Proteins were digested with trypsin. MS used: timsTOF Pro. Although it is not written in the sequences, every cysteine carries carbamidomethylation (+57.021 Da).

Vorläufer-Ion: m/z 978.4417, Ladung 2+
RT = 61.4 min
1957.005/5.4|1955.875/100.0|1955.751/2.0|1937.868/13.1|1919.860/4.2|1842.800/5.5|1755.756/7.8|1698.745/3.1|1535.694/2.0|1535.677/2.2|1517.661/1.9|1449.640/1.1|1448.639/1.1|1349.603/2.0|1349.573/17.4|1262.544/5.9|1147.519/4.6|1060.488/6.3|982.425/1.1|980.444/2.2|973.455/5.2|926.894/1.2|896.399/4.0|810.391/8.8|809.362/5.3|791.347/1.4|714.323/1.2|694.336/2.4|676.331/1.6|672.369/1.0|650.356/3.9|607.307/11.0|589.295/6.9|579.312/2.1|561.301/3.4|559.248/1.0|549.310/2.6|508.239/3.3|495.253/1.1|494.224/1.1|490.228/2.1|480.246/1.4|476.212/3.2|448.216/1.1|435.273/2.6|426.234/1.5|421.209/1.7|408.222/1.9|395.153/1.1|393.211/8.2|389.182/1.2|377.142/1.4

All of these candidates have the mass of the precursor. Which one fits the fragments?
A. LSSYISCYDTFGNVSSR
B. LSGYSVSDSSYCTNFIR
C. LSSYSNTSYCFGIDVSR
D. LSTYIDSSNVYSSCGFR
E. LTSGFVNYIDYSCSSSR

B, LSGYSVSDSSYCTNFIR.

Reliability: 99%
Fragment ions:
y(3) +FIR 435.273
y(4) +N 549.310
y(5) +T 650.356
y(6) +C 810.391
y(7) +Y 973.455
y(8) +S 1060.488
y(9) +S 1147.519
y(10) +D 1262.544
y(11) +S 1349.573
y(12) +V 1448.639
y(13) +S 1535.677
y(14) +Y 1698.745
y(15) +G 1755.756
y(16) +S 1842.800
b(4) 421.209
b(5) +S 508.239
b(6) +V 607.307
b(7) +S 694.336
b(8) +D 809.362
b(9) +S 896.399
y(13)-H2O 1517.661
b(5)-H2O 490.228
b(6)-H2O 589.295
b(7)-H2O 676.331
b(8)-H2O 791.347
a(4) 393.211
a(5) 480.246
a(6) 579.312
p 1955.875
int(SGYS) 395.153
y(12) isotope 1449.640